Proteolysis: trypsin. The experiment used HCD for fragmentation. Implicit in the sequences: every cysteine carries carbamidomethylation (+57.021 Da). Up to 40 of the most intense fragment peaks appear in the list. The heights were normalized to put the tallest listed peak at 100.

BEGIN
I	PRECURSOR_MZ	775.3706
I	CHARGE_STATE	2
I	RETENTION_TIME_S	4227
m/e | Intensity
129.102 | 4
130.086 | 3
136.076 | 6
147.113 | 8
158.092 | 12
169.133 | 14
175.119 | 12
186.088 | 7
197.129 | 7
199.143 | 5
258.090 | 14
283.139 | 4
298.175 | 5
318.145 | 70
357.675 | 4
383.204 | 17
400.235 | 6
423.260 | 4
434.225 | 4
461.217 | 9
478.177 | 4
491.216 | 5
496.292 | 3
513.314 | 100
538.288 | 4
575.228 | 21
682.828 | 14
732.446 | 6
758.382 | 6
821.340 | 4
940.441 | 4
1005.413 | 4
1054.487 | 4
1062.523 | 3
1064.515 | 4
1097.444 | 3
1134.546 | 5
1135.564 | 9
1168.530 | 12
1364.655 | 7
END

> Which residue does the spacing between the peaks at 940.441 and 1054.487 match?
Taking the difference yields 114.046, in agreement with asparagine (N), residue mass 114.043.

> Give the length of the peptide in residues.
It contains 13 residues.

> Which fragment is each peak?
- y1-H2O, 129.102
- y1-NH3, 130.086
- imm(Y), 136.076
- y1, 147.113
- a2, 158.092
- b2, 186.088
- b3, 283.139
- y3, 423.260
- y4, 538.288
- y11++, 682.828
- y7, 940.441
- y8, 1054.487
- y9, 1168.530
- y11, 1364.655

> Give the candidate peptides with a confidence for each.
  NAPVNNCEIDYIK	secure